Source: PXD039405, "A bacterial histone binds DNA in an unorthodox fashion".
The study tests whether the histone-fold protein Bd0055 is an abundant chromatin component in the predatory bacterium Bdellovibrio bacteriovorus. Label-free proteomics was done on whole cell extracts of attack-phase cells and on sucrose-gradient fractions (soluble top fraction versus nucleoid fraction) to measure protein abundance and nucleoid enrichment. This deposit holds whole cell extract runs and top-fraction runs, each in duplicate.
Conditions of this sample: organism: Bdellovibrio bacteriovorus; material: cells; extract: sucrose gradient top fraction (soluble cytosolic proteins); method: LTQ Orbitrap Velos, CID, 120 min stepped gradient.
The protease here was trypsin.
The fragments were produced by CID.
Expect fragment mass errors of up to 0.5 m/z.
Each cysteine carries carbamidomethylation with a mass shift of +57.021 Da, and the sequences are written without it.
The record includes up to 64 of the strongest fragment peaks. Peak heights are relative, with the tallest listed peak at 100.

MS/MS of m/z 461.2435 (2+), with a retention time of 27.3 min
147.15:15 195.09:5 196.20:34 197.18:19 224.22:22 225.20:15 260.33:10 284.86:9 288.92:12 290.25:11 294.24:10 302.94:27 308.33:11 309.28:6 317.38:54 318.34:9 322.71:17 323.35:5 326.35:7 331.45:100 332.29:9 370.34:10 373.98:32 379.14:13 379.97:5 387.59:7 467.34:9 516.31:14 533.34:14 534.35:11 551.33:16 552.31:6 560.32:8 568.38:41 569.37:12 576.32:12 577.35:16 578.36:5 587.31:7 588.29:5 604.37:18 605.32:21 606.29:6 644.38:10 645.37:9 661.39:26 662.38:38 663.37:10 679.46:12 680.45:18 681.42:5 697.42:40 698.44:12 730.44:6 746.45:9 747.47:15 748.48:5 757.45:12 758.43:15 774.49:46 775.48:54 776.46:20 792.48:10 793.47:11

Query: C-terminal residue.
K, that is, lysine.

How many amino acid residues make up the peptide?
Peptide length = 8 residues.

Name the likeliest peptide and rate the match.
#1 [Gln->pyro-Glu]-QLENHGLK (prob. 0.98)

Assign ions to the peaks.
147.15 y1 +K
260.33 y2 +L
317.38 y3 +G
568.38 y5 +NH
284.86 y5++
697.42 y6 +E
225.20 b2 +[Gln->pyro-Glu]-QL
605.32 b5 +ENH
662.38 b6 +G
775.48 b7 +L
551.33 y5-NH3
679.46 y6-H2O
792.48 y7-H2O
793.47 y7-NH3
587.31 b5-H2O
644.38 b6-H2O
757.45 b7-H2O
758.43 b7-NH3
326.35 a3
577.35 a5
747.47 a7
552.31 y5-NH3 13C
569.37 y5 13C
606.29 b5 13C
663.37 b6 13C
698.44 y6 13C
776.46 b7 13C

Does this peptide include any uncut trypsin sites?
No, none.

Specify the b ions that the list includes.
b2, b5, b6 and b7.

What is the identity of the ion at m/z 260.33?
The signal at m/z 260.33 corresponds to y2, namely the last 2 residues (LK), charge 1+.

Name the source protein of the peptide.
Lon protease (lon, A0A161PEK6, Bdellovibrio bacteriovorus), residues 509 to 516.